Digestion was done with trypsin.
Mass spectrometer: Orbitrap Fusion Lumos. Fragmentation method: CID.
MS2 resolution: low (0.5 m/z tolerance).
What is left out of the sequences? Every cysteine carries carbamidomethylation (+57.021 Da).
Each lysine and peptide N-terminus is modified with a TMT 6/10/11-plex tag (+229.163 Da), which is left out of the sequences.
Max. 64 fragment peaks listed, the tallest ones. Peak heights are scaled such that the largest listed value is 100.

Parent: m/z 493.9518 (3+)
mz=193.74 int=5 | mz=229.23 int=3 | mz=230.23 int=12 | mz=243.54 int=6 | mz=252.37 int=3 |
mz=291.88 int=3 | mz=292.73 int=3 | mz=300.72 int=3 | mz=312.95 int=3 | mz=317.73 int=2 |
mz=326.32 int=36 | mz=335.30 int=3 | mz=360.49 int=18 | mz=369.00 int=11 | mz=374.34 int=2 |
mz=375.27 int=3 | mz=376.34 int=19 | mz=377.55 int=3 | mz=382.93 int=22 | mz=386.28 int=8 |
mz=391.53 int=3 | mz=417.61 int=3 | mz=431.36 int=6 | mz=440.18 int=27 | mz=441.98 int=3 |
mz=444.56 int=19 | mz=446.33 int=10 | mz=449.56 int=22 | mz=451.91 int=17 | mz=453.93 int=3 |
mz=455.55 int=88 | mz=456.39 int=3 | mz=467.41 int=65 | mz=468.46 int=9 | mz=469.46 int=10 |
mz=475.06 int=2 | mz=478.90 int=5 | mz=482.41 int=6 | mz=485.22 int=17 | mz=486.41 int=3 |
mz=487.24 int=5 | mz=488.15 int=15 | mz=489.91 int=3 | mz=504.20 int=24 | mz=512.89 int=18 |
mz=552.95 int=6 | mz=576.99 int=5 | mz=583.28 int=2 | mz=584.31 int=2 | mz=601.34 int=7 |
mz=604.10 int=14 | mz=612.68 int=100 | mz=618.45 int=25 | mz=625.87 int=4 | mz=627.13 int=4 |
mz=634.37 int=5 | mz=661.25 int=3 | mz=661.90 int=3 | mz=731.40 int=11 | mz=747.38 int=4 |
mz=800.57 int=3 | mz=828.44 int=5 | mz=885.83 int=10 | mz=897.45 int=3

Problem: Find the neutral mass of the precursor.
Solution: Multiplying (m/z − 1.00728) by 3 gives a neutral mass of 1478.834 Da.

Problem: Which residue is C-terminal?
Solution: Lysine, written K.

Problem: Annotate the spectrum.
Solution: y(1) (376.34); y(2) (504.20); y(3) (618.45); y(4) (731.40); b(1) (386.28); b(2) (485.22); b(4)²⁺ (375.27); b(7)²⁺ (552.95); y(3)-NH3 (601.34); y(6)-H3PO4 (897.45); b(2)-H2O (467.41); b(4)-H3PO4²⁺ (326.32); b(5)-H3PO4²⁺ (382.93); b(6)-H3PO4²⁺ (440.18); y(5)²⁺ or y(6)-H3PO4²⁺ (449.56); precursor-H2O³⁺ (488.15); b(2)-H2O isotope (468.46); b(2) isotope (486.41)

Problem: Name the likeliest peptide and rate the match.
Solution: RVPS(ph)INQK 99%

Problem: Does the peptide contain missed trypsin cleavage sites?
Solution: Total missed: 1 (after R1).

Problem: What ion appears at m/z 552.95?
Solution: m/z 552.95 = b(7)²⁺; the first 7 residues (RVPSINQ), charge 2+.